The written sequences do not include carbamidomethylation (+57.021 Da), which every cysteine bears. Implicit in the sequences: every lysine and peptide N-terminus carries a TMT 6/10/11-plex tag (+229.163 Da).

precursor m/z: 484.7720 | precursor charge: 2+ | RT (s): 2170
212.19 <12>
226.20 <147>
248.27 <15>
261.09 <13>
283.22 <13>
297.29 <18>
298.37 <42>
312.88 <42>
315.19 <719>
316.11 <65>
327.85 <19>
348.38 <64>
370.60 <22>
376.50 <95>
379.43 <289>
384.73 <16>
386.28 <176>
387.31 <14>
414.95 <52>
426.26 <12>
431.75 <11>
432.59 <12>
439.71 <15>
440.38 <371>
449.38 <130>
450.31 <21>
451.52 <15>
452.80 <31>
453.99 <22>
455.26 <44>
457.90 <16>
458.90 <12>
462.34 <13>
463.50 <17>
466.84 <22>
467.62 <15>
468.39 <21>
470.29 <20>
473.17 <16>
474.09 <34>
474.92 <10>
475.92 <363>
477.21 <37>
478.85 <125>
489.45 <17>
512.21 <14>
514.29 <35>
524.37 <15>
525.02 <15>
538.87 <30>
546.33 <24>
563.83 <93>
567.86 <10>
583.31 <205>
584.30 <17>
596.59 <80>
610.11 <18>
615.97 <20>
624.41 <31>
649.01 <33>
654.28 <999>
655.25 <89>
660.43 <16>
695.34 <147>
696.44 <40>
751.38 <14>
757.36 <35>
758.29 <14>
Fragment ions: [(315.19, "y3"), (386.28, "y4"), (514.29, "y5"), (455.26, "b3"), (583.31, "b4"), (654.28, "b5"), (475.92, "precursor-H2O²⁺"), (387.31, "y4 isotope"), (584.30, "b4 isotope"), (655.25, "b5 isotope")]
Assignment: GPAQAPQA, fairly confident, 95%
Precursor mass error: +0.5 ppm
Matched intensity: 51%
Bond coverage: 3 of 7
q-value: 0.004
Protein: Copine-1 (Cpne1, Q8C166)
Location: 529-536
Species: Mus musculus

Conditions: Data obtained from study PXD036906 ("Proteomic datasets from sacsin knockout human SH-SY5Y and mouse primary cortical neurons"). The sample was sourced from Mus musculus. Protein digestion was performed with trypsin. MS/MS fragmentation: CID. Fragment masses are of low resolution, good to about 0.5 m/z.